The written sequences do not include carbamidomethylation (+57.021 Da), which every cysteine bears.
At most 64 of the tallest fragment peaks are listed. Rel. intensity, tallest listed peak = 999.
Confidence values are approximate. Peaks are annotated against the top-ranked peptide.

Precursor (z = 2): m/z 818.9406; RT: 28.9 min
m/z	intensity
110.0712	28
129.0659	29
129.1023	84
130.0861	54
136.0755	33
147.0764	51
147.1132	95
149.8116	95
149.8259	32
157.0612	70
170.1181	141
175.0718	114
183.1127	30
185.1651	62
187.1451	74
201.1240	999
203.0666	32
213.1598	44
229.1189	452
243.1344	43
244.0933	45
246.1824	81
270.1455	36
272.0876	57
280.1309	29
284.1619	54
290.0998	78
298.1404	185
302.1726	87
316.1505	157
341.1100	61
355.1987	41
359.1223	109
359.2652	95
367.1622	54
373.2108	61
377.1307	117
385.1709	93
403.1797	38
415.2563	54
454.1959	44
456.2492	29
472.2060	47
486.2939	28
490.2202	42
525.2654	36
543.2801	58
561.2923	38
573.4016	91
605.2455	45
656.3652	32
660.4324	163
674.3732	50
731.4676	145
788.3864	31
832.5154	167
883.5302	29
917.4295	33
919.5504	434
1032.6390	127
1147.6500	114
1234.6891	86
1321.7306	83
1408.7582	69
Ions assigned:
* 147.1132 = y1 +K
* 246.1824 = y2 +V
* 359.2652 = y3 +I
* 573.4016 = y4 +K(hib)
* 660.4324 = y5 +S
* 731.4676 = y6 +A
* 832.5154 = y7 +T
* 919.5504 = y8 +S
* 1032.6390 = y9 +L
* 1147.6500 = y10 +D
* 1234.6891 = y11 +S
* 1321.7306 = y12 +S
* 1408.7582 = y13 +S
* 229.1189 = b2 +DL
* 316.1505 = b3 +S
* 403.1797 = b4 +S
* 490.2202 = b5 +S
* 605.2455 = b6 +D
* 129.1023 = y1-18
* 130.0861 = y1-17
* 298.1404 = b3-18
* 385.1709 = b4-18
* 472.2060 = b5-18
* 201.1240 = a2
* 147.0764 = internal SS-28
* 157.0612 = internal SS-18
* 175.0718 = internal SS
* 185.1651 = internal IV-28
* 203.0666 = internal SD
* 213.1598 = internal IV
* 272.0876 = internal SSD-18
* 284.1619 = internal SK(hib)-18
* 290.0998 = internal SSD
* 302.1726 = internal SK(hib)
* 355.1987 = internal ASK(hib)-18
* 373.2108 = internal ASK(hib)
* 377.1307 = internal SSSD
* 415.2563 = internal SK(hib)I
* 486.2939 = internal ASK(hib)I
Candidate sequences:
- DLSSSDLSTASK(hib)IVK, probability 90%
Modified residues: hydroxyisobutyrylation on K12; Molecular formula: C69H121N17O28; Monoisotopic mass: 1635.8567 Da; Precursor error: +6.1 ppm; Intensity explained: 80%; Bond coverage: 13 of 14; Taxon: Mus musculus; Precursor neutral mass: 1635.867 Da; Order taken from the database: D1-L2

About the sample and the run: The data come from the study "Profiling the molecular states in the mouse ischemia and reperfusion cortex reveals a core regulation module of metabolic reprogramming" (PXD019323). Sample: Mus musculus. Protease for the digest: trypsin. Spectra were recorded on Q Exactive Plus using HCD fragmentation.